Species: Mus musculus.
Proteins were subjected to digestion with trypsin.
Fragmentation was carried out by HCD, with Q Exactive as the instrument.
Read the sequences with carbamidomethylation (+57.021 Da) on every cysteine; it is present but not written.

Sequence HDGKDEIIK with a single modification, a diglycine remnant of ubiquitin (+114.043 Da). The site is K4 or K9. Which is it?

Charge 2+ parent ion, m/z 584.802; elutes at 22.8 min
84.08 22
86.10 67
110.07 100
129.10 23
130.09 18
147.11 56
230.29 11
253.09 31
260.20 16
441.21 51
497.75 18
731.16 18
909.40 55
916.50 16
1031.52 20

The site is K4, and the peptide is written HDGK(+114.04)DEIIK. The evidence from y1 at 147.11, y2 at 260.20 and b7 at 909.40 fits K4 and not K9.

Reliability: almost certain
Assigned peaks:
y1	147.11
y2	260.20
y7	916.50
y8	1031.52
b2	253.09
b7	909.40
y1-H2O	129.10
y1-NH3	130.09
immonium K-NH3	84.08
immonium L/I	86.10
immonium H	110.07